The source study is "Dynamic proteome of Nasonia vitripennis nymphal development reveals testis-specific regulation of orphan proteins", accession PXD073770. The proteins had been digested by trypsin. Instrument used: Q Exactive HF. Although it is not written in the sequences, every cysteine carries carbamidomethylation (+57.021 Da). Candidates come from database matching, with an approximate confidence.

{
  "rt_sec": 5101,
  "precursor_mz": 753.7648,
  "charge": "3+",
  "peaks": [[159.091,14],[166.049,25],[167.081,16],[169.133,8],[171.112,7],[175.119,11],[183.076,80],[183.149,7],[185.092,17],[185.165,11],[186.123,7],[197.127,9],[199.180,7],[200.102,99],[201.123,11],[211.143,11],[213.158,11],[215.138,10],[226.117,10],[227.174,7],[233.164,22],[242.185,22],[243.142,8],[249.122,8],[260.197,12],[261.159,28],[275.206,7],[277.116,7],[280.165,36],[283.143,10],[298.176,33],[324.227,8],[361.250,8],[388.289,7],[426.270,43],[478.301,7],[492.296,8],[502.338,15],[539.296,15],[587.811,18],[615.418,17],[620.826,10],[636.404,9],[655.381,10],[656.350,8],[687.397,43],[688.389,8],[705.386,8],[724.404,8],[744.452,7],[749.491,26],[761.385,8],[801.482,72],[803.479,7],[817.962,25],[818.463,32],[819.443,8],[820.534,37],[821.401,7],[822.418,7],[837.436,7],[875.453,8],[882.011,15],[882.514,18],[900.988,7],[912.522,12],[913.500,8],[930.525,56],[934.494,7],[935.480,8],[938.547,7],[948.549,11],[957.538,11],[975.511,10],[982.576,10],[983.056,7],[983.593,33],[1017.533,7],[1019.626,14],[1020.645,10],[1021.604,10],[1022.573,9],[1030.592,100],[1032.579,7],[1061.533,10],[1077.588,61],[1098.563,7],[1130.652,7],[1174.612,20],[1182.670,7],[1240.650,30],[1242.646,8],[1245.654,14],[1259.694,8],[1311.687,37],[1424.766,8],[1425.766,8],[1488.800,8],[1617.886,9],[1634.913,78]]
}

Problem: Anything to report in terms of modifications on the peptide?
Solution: No, there is none to report.

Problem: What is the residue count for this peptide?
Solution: Peptide length = 20 residues.

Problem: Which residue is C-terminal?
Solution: K = lysine.

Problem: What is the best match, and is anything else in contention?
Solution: {"AQPSLKPLIAYFEGELNKLK": "99%"}

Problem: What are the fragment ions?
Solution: {"167.08": "internal-PS-H2O", "183.08": "b2-NH3", "183.15": "internal-PL-CO", "185.09": "internal-PS", "199.18": "internal-LI-CO", "200.10": "b2", "201.12": "internal-SL", "211.14": "internal-PL", "226.12": "internal-QP", "227.17": "internal-LI", "242.19": "y2-H2O", "243.14": "internal-NK", "249.12": "internal-FE-CO", "260.20": "y2", "277.12": "internal-FE", "280.17": "internal-PSL-H2O", "298.18": "internal-PSL", "324.23": "internal-PLI", "388.29": "y3", "426.27": "internal-PSLK", "502.34": "y4", "539.30": "y9++", "615.42": "y5", "620.83": "y10++", "636.40": "internal-PSLKPL", "656.35": "y11++", "687.40": "y18+++", "705.39": "b7-NH3", "744.45": "y6", "801.48": "y7", "817.96": "y14++", "818.46": "b8-NH3", "882.01": "y15++", "882.51": "y15++ isotope", "912.52": "y8-H2O", "913.50": "y8-NH3", "930.53": "y8", "938.55": "y16++", "1019.63": "b10", "1021.60": "y18-H2O++", "1030.59": "y18++", "1077.59": "y9", "1182.67": "b11", "1240.65": "y10", "1311.69": "y11", "1424.77": "y12", "1425.77": "y12 isotope", "1617.89": "y14-NH3", "1634.91": "y14"}